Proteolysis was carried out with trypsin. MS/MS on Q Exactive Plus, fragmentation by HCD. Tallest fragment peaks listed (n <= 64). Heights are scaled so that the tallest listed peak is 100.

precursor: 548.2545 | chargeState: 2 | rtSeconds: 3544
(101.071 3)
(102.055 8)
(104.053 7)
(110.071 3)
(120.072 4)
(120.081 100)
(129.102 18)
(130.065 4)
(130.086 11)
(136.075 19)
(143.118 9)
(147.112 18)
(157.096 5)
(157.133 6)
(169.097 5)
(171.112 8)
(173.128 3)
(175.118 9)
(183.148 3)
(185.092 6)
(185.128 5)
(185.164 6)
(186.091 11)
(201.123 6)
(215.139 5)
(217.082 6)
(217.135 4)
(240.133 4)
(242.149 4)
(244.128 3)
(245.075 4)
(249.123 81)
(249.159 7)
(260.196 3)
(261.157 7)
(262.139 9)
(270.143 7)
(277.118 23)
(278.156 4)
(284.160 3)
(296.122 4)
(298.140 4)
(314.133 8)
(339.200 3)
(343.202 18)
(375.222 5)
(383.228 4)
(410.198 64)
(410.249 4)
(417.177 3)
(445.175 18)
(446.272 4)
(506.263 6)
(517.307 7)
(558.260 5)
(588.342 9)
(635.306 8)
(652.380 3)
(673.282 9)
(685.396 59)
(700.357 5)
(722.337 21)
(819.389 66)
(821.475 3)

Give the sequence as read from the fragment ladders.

Given a precursor m/z of 548.2545 and a charge of 2+, the neutral mass equals 1094.494 Da.

The y ladder begins at 19.018 (water plus a proton) and is read from the C-terminus:
y1 147.112: +128.094 = K
y2 262.139: +115.027 = D
y3 375.222: +113.083 = L/I
y4 506.263: +131.041 = M
y5 635.306: +129.043 = E
y6 722.337: +87.031 = S
y7 819.389: +97.052 = P
From the final y ion to the whole peptide (MH+): 276.11 = a gap, perhaps E + F

Together the steps give {276.11}PSEMLDK, with each open stretch written as its mass. L stands for leucine or isoleucine, which have the same mass.

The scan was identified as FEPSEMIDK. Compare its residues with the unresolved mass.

276.11 Da is FE, whose residues add up to 276.111.
Calculated mass 1094.495 Da; observed 1094.494 Da.

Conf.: very high, 99%
Peak identities: 120.081 (F immonium) | 249.123 (a2) | 819.389 (y7) | 410.198 (y7++) | 277.118 (b2) | 722.337 (y6) | 445.175 (int PSEM) | 129.102 (y1-H2O) | 147.112 (y1) | 130.086 (y1-NH3) | 262.139 (y2) | 673.282 (int PSEMID) | 102.055 (E immonium) | 314.133 (int EPS) | 635.306 (y5) | 104.053 (M immonium) | 185.092 (int PS) | 506.263 (y4) | 217.082 (int SE) | 558.260 (int PSEMI) | 157.096 (int PS-CO) | 375.222 (y3) | 296.122 (int EPS-H2O) | 244.128 (y2-H2O)